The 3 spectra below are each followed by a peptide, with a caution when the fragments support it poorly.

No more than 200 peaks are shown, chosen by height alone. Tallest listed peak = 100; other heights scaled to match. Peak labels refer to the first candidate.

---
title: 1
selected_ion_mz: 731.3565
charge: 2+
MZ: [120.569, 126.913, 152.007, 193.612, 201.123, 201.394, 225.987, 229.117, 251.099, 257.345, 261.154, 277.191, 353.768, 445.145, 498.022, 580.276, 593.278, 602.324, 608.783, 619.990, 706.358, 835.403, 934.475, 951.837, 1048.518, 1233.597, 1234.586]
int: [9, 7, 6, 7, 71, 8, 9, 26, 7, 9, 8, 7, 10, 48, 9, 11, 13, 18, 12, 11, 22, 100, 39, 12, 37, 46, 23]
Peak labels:
- 835.403: y7
- 201.123: a2
- 1233.597: y11
- 934.475: y8
- 1048.518: y9
- 229.117: b2
- 706.358: y6
- 593.278: y5
- 608.783: y11-NH3++
- 580.276: y10-NH3++
First choice: VEGQNVELSETEK, 99%
Monoisotopic mass: 1460.6995 Da | Error: -0.7 ppm | Order not fixed by the main ion series: V1-E2, G3-Q4, S9-K13

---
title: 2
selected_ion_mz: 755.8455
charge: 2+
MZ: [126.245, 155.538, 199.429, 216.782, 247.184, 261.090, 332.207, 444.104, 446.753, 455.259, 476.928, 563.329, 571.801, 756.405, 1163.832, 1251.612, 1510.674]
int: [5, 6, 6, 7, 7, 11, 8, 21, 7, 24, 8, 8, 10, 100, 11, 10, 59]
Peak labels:
- 261.090: b2
- 563.329: y4
First choice: MELEDNDTPYRK, 60%

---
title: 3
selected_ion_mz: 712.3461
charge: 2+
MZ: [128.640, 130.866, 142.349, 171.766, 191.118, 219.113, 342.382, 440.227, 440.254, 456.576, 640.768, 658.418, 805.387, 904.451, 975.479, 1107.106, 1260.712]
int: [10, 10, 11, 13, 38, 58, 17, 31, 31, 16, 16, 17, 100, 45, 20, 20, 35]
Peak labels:
- 805.387: y6
- 219.113: b2
- 904.451: y7
- 191.118: a2
- 975.479: y8
First choice: AFETAVSWLEDR, 90%
Monoisotopic mass: 1422.6779 Da | Error: -0.2 ppm | Order not fixed by the main ion series: A1-F2, E3-T4, S7-R12

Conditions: Species sampled: Arabidopsis thaliana. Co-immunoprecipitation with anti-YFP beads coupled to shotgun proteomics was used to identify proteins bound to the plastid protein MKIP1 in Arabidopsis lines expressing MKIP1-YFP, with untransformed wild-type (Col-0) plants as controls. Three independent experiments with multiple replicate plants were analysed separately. Soluble leaf proteins immunoprecipitated with anti-YFP µMACS beads; TCA precipitation, microwave trypsin digestion, optional Phoenix cleanup; nanoAcquity C18 90-min gradient, Q Exactive DDA top12 HCD; MaxQuant. Recorded for this sample: strain: Col-0; extract: anti-YFP co-immunoprecipitate. The peptides come from proteins digested with trypsin. Mass spectrometer used: Q Exactive. The software merged each recognised isotope cluster into one peak at charge 1.